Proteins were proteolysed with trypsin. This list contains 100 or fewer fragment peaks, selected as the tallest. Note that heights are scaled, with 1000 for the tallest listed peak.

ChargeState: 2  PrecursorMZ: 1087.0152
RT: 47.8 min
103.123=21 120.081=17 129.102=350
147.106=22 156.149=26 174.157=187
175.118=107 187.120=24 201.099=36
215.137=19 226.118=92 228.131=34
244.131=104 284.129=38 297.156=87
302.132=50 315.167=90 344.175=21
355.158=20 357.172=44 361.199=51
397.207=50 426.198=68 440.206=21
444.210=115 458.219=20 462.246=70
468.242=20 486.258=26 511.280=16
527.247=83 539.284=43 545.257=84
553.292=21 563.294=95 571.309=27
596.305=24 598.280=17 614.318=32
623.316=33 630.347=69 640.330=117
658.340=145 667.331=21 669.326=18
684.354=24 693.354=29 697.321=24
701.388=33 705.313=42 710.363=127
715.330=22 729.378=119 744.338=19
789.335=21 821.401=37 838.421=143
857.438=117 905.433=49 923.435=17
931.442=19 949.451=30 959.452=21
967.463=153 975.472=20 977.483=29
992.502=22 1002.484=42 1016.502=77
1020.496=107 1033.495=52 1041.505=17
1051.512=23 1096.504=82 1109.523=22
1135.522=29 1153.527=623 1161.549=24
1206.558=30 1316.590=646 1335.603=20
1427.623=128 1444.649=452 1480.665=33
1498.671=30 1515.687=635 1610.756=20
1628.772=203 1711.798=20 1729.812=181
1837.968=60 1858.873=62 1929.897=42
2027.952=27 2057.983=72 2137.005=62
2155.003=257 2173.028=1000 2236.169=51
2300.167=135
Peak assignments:
ion	m/z
y1 +R	175.118
y2 +W	361.199
y3 +T	462.246
y4 +T	563.294
y5 +F	710.363
y6 +Q	838.421
y7 +E	967.463
y8 +E	1096.504
y9 +G	1153.527
y10 +Y	1316.590
y11 +Q	1444.649
y12 +A	1515.687
y13 +L	1628.772
y14 +T	1729.812
y15 +E	1858.873
y16 +A	1929.897
y17 +K	2057.983
b2 +DK	244.131
b3 +A	315.167
b4 +E	444.210
b5 +T	545.257
b6 +L	658.340
b7 +A	729.378
b8 +Q	857.438
b9 +Y	1020.496
b11 +GE	1206.558
b12 +E	1335.603
y2-NH3	344.175
y6-NH3	821.401
y7-H2O	949.451
y9-H2O	1135.522
y11-NH3	1427.623
y12-NH3	1498.671
b2-H2O	226.118
b3-H2O	297.156
b4-H2O	426.198
b5-H2O	527.247
b6-H2O	640.330
b9-H2O	1002.484
a6	630.347
a7	701.388
a9	992.502
parent	2173.028
internal-AET	302.132
Imm-F	120.081
Candidate peptides:
1. DKAETLAQYGEEQFTTWR (firm)
Modified residues: none; Formula: C96H141N25O33; Precursor mass error: +1.6 ppm; Explained intensity: 73%; Order not shown by the fragments: none